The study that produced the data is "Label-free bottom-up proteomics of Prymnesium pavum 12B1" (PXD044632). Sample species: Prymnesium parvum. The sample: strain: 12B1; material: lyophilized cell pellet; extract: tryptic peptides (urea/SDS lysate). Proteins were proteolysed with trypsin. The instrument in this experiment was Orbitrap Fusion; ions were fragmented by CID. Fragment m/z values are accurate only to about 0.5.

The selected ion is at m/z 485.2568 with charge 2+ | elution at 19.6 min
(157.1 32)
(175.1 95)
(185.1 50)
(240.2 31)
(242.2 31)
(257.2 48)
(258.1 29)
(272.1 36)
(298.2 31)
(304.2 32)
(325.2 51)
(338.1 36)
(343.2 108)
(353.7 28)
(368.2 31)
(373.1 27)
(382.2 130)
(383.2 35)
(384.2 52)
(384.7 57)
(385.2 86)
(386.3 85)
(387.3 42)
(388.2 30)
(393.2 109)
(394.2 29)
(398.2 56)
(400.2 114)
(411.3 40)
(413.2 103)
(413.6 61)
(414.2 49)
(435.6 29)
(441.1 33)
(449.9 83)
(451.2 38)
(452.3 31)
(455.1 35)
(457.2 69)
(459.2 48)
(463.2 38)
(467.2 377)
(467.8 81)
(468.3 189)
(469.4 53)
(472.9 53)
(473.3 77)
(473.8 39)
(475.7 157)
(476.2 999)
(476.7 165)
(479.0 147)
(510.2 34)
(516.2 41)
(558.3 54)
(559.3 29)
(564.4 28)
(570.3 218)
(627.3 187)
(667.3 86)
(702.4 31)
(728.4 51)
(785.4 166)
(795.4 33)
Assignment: ALGTGPSPNR
Estimated probability: 99%
Modifications: none
Chemical formula: C40H68N14O14
Monoisotopic mass: 968.5039 Da
Precursor error: -5.0 ppm
Explained intensity: 48%
Backbone bonds with an ion: 7 of 9
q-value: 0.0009
Protein match: Uncharacterized protein (AB1Y20_008371, A0AB34IQ26)
Residues: 253-262
Order not fixed by the main ion series: S7-N9
Assignments:
  175.1 y1
  473.3 y4
  570.3 y5
  627.3 y6
  728.4 y7
  785.4 y8
  393.2 y8++
  449.9 y9++
  185.1 b2
  242.2 b3
  343.2 b4
  400.2 b5
  795.4 b9
  272.1 y2-NH3
  368.2 y3-H2O
  325.2 b4-H2O
  382.2 b5-H2O
  476.2 prec-H2O++
  383.2 b5-H2O iso1